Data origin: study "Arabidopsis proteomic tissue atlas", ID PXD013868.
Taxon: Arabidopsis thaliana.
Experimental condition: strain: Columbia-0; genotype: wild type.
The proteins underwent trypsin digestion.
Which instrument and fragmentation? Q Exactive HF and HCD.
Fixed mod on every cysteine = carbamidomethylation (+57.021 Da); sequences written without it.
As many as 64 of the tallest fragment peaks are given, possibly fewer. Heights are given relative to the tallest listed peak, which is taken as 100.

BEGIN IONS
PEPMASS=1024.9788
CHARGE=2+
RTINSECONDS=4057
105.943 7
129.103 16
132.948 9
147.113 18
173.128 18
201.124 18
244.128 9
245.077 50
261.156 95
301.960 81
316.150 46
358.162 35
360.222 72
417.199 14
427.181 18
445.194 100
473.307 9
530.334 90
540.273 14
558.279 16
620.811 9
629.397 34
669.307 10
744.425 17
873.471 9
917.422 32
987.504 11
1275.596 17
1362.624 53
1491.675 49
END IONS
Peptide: SLDEIESCQNEDVGLVNK
Match probability: 99%
Other possibilities: nothing close
PTMs: only the fixed ones
Calculated monoisotopic mass: 2047.9368 Da
Precursor mass error: +3.0 ppm
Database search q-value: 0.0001
Order not fixed by the main ion series: S1-L2, C8-Q9
Ion assignments: 147.113 y1, 261.156 y2, 360.222 y3, 473.307 y4, 530.334 y5, 629.397 y6, 744.425 y7, 873.471 y8, 987.504 y9, 1275.596 y11, 1362.624 y12, 1491.675 y13, 201.124 b2, 316.150 b3, 445.194 b4, 558.279 b5, 129.103 y1-H2O, 244.128 y2-NH3, 427.181 b4-H2O, 540.273 b5-H2O, 669.307 b6-H2O, 173.128 a2, 417.199 a4, 245.077 DE internal, 358.162 LDE internal